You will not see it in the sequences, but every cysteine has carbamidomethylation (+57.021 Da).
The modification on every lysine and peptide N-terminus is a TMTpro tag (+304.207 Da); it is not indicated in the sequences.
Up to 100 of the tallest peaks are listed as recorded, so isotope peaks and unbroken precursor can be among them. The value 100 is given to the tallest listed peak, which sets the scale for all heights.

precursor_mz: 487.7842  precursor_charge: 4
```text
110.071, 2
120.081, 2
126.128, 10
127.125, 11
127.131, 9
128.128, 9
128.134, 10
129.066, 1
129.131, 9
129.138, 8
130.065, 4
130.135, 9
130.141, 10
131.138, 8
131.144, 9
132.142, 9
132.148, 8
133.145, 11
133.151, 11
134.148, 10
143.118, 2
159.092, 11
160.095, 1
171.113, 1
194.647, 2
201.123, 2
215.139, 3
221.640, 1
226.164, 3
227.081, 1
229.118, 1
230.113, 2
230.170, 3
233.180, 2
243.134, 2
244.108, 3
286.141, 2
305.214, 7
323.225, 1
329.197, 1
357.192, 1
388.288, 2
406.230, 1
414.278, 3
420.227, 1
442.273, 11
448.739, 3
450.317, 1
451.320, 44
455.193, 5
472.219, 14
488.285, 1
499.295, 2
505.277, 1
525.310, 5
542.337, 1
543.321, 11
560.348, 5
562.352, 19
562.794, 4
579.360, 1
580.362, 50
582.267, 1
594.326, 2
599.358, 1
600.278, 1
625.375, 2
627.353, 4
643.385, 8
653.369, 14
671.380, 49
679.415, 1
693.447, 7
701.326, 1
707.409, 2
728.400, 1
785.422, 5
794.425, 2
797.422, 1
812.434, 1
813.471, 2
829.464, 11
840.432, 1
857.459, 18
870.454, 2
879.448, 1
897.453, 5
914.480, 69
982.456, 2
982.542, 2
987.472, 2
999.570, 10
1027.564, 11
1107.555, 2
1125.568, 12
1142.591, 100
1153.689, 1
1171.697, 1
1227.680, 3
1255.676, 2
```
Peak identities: {"451.320": "y1 +K", "226.164": "y1 2+", "580.362": "y2 +E", "693.447": "y3 +L", "442.273": "b1 +H", "221.640": "b1 2+", "543.321": "b2 +T", "671.380": "b3 +Q", "857.459": "b4 +W", "914.480": "b5 +G", "1027.564": "b6 +I", "1142.591": "b7 +D", "1255.676": "b8 +I", "562.352": "y2-H2O", "525.310": "b2-H2O", "653.369": "b3-H2O", "840.432": "b4-NH3", "420.227": "b4-H2O 2+", "897.453": "b5-NH3", "448.739": "b5-H2O 2+", "505.277": "b6-H2O 2+", "1125.568": "b7-NH3", "562.794": "b7-H2O 2+", "414.278": "a1", "643.385": "a3", "829.464": "a4", "999.570": "a6", "1227.680": "a8", "143.118": "GI-CO internal", "171.113": "GI internal", "201.123": "ID-CO internal", "215.139": "LE-CO internal", "229.118": "ID internal", "230.113": "TQ internal", "243.134": "LE internal", "244.108": "WG internal", "286.141": "GID internal", "357.192": "WGI internal", "472.219": "WGID internal", "110.071": "imm(H)", "159.092": "imm(W)", "305.214": "whole tag", "126.128": "reporter ion", "127.125": "reporter ion", "127.131": "reporter ion", "128.128": "reporter ion", "128.134": "reporter ion", "129.131": "reporter ion", "129.138": "reporter ion", "130.135": "reporter ion", "130.141": "reporter ion", "131.138": "reporter ion", "131.144": "reporter ion", "132.142": "reporter ion", "132.148": "reporter ion", "133.145": "reporter ion", "133.151": "reporter ion", "134.148": "reporter ion", "160.095": "imm(W) isotope"}
Candidates:
* HTQWGIDILEK, 0.99
Mods: only the fixed ones
Error: +0.1 ppm
Cleavages seen: 10 of 10
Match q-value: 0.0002
Source protein: Formin-binding protein 1 (Fnbp1, Q8R511)
Protein positions: 17-27
Stretches of unproven order: none

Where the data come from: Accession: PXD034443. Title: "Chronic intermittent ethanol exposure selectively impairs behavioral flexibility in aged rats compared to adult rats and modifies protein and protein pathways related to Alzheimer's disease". Taxonomy: Rattus norvegicus. Proteins were subjected to digestion with trypsin. The peptides were measured on Q Exactive HF.